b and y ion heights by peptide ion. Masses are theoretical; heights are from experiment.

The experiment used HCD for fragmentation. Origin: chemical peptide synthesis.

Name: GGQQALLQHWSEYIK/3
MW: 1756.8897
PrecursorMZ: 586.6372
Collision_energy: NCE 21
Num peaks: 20
115.05 11 b2
147.11 2 y1
243.11 29 b3
371.17 15 b4
423.26 2 y3
442.20 13 b5
467.25 1 b9++
481.74 6 y7++
545.77 13 y8++
552.30 1 y4
555.29 11 b6
602.31 63 y9++
639.33 3 y5
658.85 60 y10++
668.37 3 b7
694.37 98 y11++
758.40 100 y12++
822.43 8 y13++
825.41 3 y6
962.47 2 y7

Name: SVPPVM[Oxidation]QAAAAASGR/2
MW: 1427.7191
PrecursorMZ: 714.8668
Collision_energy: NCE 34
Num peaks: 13
175.12 1 y1
187.11 1 b2
390.21 1 y4
461.25 2 y5
475.23 1 y10++
532.28 2 y6
573.29 9 y12++
603.32 4 y7
621.82 100 y13++
674.36 4 y8
802.42 3 y9
949.45 2 y10
1145.57 2 y12

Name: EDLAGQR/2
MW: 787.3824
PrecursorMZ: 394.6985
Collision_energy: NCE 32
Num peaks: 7
175.12 30 y1
245.08 20 b2
303.18 6 y2
360.20 84 y3
431.24 100 y4
544.32 30 y5
659.35 9 y6

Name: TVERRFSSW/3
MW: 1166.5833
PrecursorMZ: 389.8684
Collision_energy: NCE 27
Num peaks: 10
201.12 13 b2
205.10 25 y1
292.13 4 y2
321.69 3 b5++
395.22 3 b6++
419.72 10 y6++
438.74 24 b7++
482.25 82 b8++
484.24 100 y7++
533.78 80 y8++

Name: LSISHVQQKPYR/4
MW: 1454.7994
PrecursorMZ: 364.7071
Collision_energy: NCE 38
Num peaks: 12
175.12 81 y1
201.12 20 b2
218.12 7 y3++
338.18 23 y2
435.24 100 y3
459.76 4 y7++
528.29 11 y8++
563.33 19 y4
571.81 5 y9++
691.39 19 y5
819.45 46 y6
918.52 44 y7

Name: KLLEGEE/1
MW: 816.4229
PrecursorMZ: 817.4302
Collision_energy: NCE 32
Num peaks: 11
148.06 41 y1
242.19 19 b2
277.10 11 y2
334.12 42 y3
355.27 100 b3
463.17 34 y4
484.31 91 b4
541.33 34 b5
576.25 83 y5
670.38 92 b6
689.34 24 y6

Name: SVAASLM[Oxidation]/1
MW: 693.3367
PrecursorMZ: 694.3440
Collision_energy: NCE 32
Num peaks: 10
166.05 100 y1
187.11 19 b2
258.14 44 b3
279.14 68 y2
329.18 16 b4
366.17 38 y3
416.21 12 b5
437.21 23 y4
508.24 14 y5
529.30 5 b6

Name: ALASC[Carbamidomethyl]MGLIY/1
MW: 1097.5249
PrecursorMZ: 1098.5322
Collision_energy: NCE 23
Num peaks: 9
503.23 4 b5
596.31 5 y5
634.27 12 b6
691.29 19 b7
756.34 4 y6
804.37 94 b8
843.37 5 y7
914.41 3 y8
917.46 100 b9

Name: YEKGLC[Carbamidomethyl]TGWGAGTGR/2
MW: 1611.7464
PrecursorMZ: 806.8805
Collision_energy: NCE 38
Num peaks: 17
175.12 22 y1
232.14 8 y2
293.11 13 b2
333.19 3 y3
390.21 15 y4
461.25 9 y5
478.23 21 b4
518.27 38 y6
591.31 4 b5
660.83 29 y13++
704.35 19 y7
761.37 41 y8
862.42 53 y9
1022.45 72 y10
1135.53 25 y11
1192.55 100 y12
1320.65 18 y13